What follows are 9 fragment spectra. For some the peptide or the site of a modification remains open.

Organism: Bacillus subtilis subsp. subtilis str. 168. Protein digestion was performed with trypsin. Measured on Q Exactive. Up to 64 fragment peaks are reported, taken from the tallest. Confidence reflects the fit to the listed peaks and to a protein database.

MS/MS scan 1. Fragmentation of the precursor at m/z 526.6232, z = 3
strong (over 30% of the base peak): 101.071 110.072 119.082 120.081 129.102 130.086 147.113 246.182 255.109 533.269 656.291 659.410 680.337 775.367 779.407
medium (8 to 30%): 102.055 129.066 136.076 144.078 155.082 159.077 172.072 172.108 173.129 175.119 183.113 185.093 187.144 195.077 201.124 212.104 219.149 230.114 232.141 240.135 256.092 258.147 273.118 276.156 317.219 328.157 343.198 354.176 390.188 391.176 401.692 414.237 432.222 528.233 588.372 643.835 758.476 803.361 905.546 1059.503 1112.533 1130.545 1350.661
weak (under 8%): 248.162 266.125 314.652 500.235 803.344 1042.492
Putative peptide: QAAHHQFVASALAVK - 0.99
Peaks accounted for: 101.071 is a_1 | 110.072 is H immonium | 120.081 is F immonium | 129.102 is y_1-H2O | 130.086 is y_1-NH3 | 147.113 is y_1 | 159.077 is int(AS) | 172.108 is a_2 | 212.104 is int(ASA-H2O) | 230.114 is int(ASA) | 240.135 is int(VAS-H2O) | 246.182 is y_2 | 258.147 is int(VAS) | 266.125 is int(HQ) | 317.219 is y_3 | 328.157 is b_6-H2O²⁺ | 343.198 is int(ASAL) | 390.188 is b_4-H2O | 391.176 is b_4-NH3 | 401.692 is b_7-H2O²⁺ | 528.233 is b_5-NH3 | 588.372 is y_6 | 656.291 is b_6-NH3 | 659.410 is y_7 | 758.476 is y_8 | 803.361 is b_7-NH3 | 905.546 is y_9 | 1059.503 is b_10-H2O | 1130.545 is b_11-H2O

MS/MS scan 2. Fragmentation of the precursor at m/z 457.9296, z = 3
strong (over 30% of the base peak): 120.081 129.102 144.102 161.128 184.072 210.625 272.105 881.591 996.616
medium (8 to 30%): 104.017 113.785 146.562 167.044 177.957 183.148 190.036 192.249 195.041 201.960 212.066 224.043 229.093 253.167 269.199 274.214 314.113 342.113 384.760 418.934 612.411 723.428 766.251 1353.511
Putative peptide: not identified

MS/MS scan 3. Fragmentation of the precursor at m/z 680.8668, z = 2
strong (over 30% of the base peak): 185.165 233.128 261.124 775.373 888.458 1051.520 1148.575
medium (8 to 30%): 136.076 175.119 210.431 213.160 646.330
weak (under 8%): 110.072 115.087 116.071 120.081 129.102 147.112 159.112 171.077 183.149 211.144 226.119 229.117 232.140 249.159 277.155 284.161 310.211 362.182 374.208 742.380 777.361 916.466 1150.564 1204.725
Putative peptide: VLPYLEN[-17.0265]GIGFR - 0.65; else something else - 0.35
Peaks accounted for: 120.081 is F immonium | 136.076 is Y immonium | 175.119 is y_1 | 183.149 is int(LP-CO) | 185.165 is a_2 | 211.144 is int(LP) | 213.160 is b_2 | 233.128 is int(PY-CO) | 249.159 is int(YL-CO) | 261.124 is int(PY) | 277.155 is int(YL) | 310.211 is b_3 | 362.182 is y_3-NH3 | 374.208 is int(LPY) | 646.330 is y_6 | 775.373 is y_7 | 888.458 is y_8 | 1051.520 is y_9 | 1148.575 is y_10

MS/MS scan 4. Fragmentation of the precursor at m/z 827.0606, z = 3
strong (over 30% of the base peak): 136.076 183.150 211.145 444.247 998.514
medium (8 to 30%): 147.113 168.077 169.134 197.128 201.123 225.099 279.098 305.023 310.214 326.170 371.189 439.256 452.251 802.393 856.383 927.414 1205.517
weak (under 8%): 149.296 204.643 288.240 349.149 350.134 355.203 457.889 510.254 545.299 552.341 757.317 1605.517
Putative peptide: SHPYE[+14.0157]EVAYDIYPVEQTPAEK - 0.45; else SHPYEE[+14.0157]VAYDIYPVEQTPAEK - 0.45
The fragments leave the site open.
Peaks accounted for (first sequence): 136.076 is Y immonium | 147.113 is y_1 | 169.134 is int(PV-CO) | 197.128 is int(PV) | 225.099 is b_2 | 279.098 is int(YD) | 326.170 is int(PVE) | 350.134 is int(AYD) | 444.247 is y_4 | 545.299 is y_5 | 757.317 is b_6 | 802.393 is y_7 | 856.383 is b_7 | 927.414 is b_8 | 998.514 is y_9 | 1205.517 is b_10

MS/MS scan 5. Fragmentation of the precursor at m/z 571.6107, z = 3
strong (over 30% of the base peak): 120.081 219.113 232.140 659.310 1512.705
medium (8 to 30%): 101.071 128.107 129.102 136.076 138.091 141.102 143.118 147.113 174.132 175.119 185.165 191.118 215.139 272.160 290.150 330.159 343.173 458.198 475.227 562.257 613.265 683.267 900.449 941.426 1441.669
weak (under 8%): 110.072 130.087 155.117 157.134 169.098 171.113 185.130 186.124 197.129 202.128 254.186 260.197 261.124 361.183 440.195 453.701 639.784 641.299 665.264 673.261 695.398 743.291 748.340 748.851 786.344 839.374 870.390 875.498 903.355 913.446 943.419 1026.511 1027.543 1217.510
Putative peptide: TVAFAVSDGALPSNEGR, carrying a sodium ion in place of a proton (+21.982 Da) at an undetermined site - 0.90
Peaks accounted for: 120.081 is F immonium | 143.118 is int(VA-CO) | 157.134 is int(AL-CO) | 171.113 is int(VA) | 175.119 is y_1 | 185.130 is int(AL) | 191.118 is int(AF-CO) | 219.113 is int(AF) | 232.140 is y_2 | 272.160 is b_3 | 290.150 is int(AFA) | 330.159 is y_6²⁺ | 343.173 is y_3-H2O | 361.183 is y_3 | 458.198 is y_4-NH3 | 475.227 is y_4 | 562.257 is y_5 | 641.299 is y_6-H2O | 659.310 is y_6 | 748.340 is y_15-NH3²⁺ | 870.390 is b_9 | 900.449 is y_9 | 941.426 is b_10 | 1441.669 is y_14 | 1512.705 is y_15

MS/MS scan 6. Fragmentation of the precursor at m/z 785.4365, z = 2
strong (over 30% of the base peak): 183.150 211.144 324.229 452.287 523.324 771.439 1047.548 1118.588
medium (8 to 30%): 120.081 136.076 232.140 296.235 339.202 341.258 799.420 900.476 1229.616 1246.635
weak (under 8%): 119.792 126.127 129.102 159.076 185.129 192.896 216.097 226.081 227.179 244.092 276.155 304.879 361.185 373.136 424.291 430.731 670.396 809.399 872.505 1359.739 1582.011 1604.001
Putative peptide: no reliable match

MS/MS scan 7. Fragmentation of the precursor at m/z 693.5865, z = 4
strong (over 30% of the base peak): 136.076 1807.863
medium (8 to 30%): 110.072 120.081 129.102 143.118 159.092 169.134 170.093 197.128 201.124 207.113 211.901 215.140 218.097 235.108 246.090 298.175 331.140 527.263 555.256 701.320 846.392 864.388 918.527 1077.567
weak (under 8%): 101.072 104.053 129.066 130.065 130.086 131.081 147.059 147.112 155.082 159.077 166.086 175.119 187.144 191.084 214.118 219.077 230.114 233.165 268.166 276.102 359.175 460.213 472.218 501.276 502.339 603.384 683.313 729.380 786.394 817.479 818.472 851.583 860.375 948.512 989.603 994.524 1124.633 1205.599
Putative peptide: ELSGWQYVPVTC[+71.0371]MQEMDVTGGLKK isolated at M+1 - 0.90
Peaks accounted for: 101.072 is Q immonium | 104.053 is M immonium | 129.102 is y_1-H2O | 130.086 is y_1-NH3 | 131.081 is int(TG-CO) | 136.076 is Y immonium | 147.112 is y_1 | 159.077 is int(TG) | 159.092 is W immonium | 169.134 is int(VP-CO) | 197.128 is int(VP) | 201.124 is int(LS) | 215.140 is a_2 | 276.102 is int(TC[+71.0371]) | 298.175 is int(PVT) | 331.140 is int(SGW) | 472.218 is int(PVTC[+71.0371]) | 502.339 is y_5 | 555.256 is b_5-H2O | 603.384 is y_6 | 683.313 is b_6-H2O | 701.320 is b_6 | 817.479 is y_8 | 846.392 is b_7-H2O | 864.388 is b_7 | 948.512 is y_9 | 1077.567 is y_10 | 1205.599 is y_11 | 1807.863 is y_16

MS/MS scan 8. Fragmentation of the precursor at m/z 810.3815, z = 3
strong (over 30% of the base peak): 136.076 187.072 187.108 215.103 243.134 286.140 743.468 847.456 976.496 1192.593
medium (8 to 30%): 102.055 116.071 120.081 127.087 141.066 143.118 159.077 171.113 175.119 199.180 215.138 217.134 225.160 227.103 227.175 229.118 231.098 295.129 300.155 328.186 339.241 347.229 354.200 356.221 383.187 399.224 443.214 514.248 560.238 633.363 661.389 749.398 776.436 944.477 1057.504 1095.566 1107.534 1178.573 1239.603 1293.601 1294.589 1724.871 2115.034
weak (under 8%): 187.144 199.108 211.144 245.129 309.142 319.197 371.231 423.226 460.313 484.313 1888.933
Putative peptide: GEEPEYTALRELEEE[+14.0157]TGYTAK - 0.05; else GEEPEYTALRE[+14.0157]LEEETGYTAK - 0.05; else GEEPEYTALRELE[+14.0157]EETGYTAK - 0.05; else GEEPEYTALRELEE[+14.0157]ETGYTAK - 0.05; else something else - 0.80
The fragments leave the site open.
Peaks accounted for (first sequence): 102.055 is E immonium | 136.076 is Y immonium | 159.077 is a_2 | 187.072 is b_2 | 319.197 is y_3 | 383.187 is y_7-H2O²⁺ | 944.477 is y_16²⁺ | 1724.871 is y_15

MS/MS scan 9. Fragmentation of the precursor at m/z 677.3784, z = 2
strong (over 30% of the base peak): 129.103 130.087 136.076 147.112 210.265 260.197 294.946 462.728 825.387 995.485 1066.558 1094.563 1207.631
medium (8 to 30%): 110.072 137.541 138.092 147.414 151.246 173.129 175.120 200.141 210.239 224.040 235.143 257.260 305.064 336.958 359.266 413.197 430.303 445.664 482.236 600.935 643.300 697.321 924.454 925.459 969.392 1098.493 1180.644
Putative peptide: RN[-17.0265]EVSQQVAVLK - 0.70; else something else - 0.30
Peaks accounted for: 129.103 is y_1-H2O | 130.087 is y_1-NH3 | 147.112 is y_1 | 260.197 is y_2 | 359.266 is y_3 | 413.197 is b_7²⁺ | 430.303 is y_4 | 462.728 is b_8²⁺ | 482.236 is b_4 | 697.321 is b_6 | 825.387 is b_7 | 924.454 is b_8 | 925.459 is b_8+i | 995.485 is b_9 | 1066.558 is a_10 | 1094.563 is b_10